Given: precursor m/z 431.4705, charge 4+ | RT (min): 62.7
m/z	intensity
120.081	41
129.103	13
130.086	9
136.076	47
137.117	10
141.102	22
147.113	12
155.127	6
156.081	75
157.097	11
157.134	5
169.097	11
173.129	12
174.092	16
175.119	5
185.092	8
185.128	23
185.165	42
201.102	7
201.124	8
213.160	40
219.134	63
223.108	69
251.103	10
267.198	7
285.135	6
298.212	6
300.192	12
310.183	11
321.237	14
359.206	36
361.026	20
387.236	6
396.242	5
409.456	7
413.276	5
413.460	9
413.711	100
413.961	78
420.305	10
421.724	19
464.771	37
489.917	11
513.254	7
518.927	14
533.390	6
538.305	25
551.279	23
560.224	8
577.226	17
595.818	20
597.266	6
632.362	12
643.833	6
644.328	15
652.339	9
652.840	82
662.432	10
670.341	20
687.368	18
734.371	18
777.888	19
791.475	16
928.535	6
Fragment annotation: 185.128 [y1 +R(+10)] | 321.237 [y2 +K(+8)] | 420.305 [y3 +V] | 533.390 [y4 +L] | 267.198 [y4++] | 662.432 [y5 +E] | 791.475 [y6 +E] | 396.242 [y6++] | 928.535 [y7 +H] | 464.771 [y7++] | 310.183 [y7+++] | 538.305 [y8++ +F] | 359.206 [y8+++] | 595.818 [y9++ +D] | 652.840 [y10++ +N] | 734.371 [y11++ +Y] | 489.917 [y11+++] | 777.888 [y12++ +S] | 518.927 [y12+++] | 551.279 [y13+++ +P] | 413.711 [y13++++] | 169.097 [b2 +AP] | 387.236 [y6-H2O++] | 643.833 [y10-H2O++] | 644.328 [y10-NH3++] | 141.102 [a2] | 157.097 [int(PS-CO)] | 185.092 [int(PS)] | 185.165 [int(LV-CO)] | 213.160 [int(LV)] | 223.108 [int(SY-CO)] | 251.103 [int(SY)] | 285.135 [int(FH)] | 577.226 [int(PSYND)] | 120.081 [immonium F] | 136.076 [immonium Y] | 413.961 [y13++++ 13C]
Assignment: APSYNDFHEELVK(+8)R(+10) - very high, 99%
Chemical formula: C64[13C]12H113N15[15N]6O24; Monoisotopic mass: 1721.8492 Da; Error: +2.1 ppm; Intensity explained: 70%; Bond coverage: 13 of 13; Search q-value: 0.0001; Protein: Asparagine synthetase [glutamine-hydrolyzing] (AsnS, Q7KTW9); Residues: 369-382; Organism: Drosophila melanogaster; Observed mass: 1721.853 Da

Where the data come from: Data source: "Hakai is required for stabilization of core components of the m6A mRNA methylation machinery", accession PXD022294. Sampled organism(s): Drosophila melanogaster. Sample details: strain: S2R+; material: cells; silac mix: Hakai knockdown (heavy) vs lacZ control knockdown (light), forward. Proteins were cut into peptides with trypsin. Fragmentation by HCD; spectra measured on Q Exactive Plus.